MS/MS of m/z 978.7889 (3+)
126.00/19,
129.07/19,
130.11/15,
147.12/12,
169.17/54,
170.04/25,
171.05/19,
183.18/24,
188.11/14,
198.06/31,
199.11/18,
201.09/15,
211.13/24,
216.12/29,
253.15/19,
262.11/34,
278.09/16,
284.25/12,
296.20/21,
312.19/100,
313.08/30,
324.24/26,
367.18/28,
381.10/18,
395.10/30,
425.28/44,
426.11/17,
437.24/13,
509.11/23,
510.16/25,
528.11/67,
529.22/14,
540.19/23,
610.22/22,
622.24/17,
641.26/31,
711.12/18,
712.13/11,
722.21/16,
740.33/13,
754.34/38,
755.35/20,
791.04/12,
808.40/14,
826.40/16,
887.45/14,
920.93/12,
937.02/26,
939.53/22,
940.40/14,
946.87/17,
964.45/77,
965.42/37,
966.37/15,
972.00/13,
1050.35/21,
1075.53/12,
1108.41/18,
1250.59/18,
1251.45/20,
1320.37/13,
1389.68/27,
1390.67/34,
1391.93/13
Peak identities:
  147.12 y1
  262.11 y2
  425.28 y3
  528.11 y4
  641.26 y5
  754.34 y6
  964.45 y8
  1389.68 y12
  920.93 y16^2+
  216.12 b2
  129.07 y1-18
  1075.53 y9-17
  198.06 b2-18
  509.11 b5-18
  622.24 b6-18
  937.02 b18-98^2+
  188.11 a2
  510.16 b5-17 or y4-18
  426.11 y3 13C
  529.22 y4 13C
  965.42 y8 13C
Candidate sequences:
1. QSPVDIDT(+79.97)GTAQHDPSLQPLLICYDK | weak
2. QSPVDIDTGT(+79.97)AQHDPSLQPLLICYDK | very weak
The doubt is over which residue is modified.
Taxon: Rattus norvegicus

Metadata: The material is from Rattus norvegicus. The sample: strain: Sprague Dawley; material: ventral tegmental area tissue; extract: RIPA lysate, SDS-PAGE in-gel trypsin digest. MS used: Orbitrap Fusion Lumos. Fragment tolerance: 0.5 m/z.